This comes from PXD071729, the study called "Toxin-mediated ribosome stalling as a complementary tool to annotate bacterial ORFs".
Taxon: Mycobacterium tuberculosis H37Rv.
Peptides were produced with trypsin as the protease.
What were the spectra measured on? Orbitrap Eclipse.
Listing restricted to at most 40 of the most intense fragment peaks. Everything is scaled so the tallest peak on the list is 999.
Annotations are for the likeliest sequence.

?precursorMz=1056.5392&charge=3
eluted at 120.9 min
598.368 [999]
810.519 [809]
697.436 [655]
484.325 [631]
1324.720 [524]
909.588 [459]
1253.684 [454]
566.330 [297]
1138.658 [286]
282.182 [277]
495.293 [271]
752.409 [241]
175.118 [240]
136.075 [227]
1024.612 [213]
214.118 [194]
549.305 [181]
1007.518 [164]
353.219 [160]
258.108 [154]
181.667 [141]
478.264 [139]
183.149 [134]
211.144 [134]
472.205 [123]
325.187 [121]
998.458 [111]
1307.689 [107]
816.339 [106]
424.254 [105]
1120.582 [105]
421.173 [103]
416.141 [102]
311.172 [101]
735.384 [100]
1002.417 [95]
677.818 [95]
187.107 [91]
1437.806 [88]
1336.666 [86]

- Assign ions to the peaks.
  175.12  y1 +R
484.33  y4 +PLV
598.37  y5 +N
697.44  y6 +V
810.52  y7 +L
909.59  y8 +V
1024.61  y9 +D
1138.66  y10 +N
1253.68  y11 +D
1324.72  y12 +A
1437.81  y13 +I
214.12  b2 +VN
311.17  b3 +P
424.25  b4 +L
495.29  b5 +A
566.33  b6 +A
752.41  b7 +W
1307.69  y12-NH3
478.26  b5-NH3
549.31  b6-NH3
735.38  b7-NH3
183.15  int(PL-CO)
211.14  int(PL)
258.11  int(QE)
282.18  int(PLA)
325.19  int(NPL)
353.22  int(PLAA)
416.14  int(ADND)
421.17  int(QEY)
472.21  int(DVQE)
136.08  immonium Y

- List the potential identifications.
  VNPLAAWTDQDVQEYIADNDVLVNPLVR
Posterior probability: 0.99

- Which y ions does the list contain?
  y1, y4, y5, y6, y7, y8, y9, y10, y11, y12 and y13.